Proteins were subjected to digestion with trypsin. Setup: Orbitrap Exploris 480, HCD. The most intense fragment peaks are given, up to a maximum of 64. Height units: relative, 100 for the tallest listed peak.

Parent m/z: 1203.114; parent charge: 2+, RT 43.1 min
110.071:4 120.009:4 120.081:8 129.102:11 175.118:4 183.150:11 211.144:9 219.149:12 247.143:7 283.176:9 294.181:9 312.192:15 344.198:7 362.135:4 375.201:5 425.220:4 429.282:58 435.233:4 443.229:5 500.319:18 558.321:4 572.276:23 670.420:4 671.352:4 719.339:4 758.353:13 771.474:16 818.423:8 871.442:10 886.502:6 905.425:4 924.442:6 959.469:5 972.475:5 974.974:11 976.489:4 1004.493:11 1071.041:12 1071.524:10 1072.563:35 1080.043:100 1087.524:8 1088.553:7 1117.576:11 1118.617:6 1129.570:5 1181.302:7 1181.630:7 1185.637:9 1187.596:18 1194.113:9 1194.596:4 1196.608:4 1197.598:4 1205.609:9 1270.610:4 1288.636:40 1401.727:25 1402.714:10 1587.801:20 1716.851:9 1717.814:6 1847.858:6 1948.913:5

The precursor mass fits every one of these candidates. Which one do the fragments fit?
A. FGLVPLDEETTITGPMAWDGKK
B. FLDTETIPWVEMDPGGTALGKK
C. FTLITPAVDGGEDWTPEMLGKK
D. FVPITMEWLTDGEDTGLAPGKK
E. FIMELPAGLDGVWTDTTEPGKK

Option: D; peptide: FVPITMEWLTDGEDTGLAPGKK. Matched b and y ion counts: 2 for A, 1 for B, 2 for C, 23 for D and 5 for E.

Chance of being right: 99%
Matched peaks: imm. F (120.081), y1-H2O (129.102), int PI-CO (183.150), int PI (211.144), a2 (219.149), b2 (247.143), int PGK (283.176), int PIT-H2O (294.181), int PIT (312.192), b3 (344.198), y4 (429.282), int PITM (443.229), y5 (500.319), b5 (558.321), int PITME (572.276), y7 (670.420), b6-H2O (671.352), int PITMEW (758.353), y8 (771.474), b7 (818.423), y9 (886.502), y17^2 (924.442), y18^2 (974.974), b8 (1004.493), y20-H2O^2 (1071.041), y20-NH3^2 (1071.524), y11 (1072.563), y20^2 (1080.043), b9 (1117.576), y21^2 (1129.570), y12 (1187.596), precursor-H2O^2 (1194.113), precursor-NH3^2 (1194.596), y13-H2O (1270.610), y13 (1288.636), y14 (1401.727), y15 (1587.801), y16 (1716.851), y17 (1847.858), y18 (1948.913)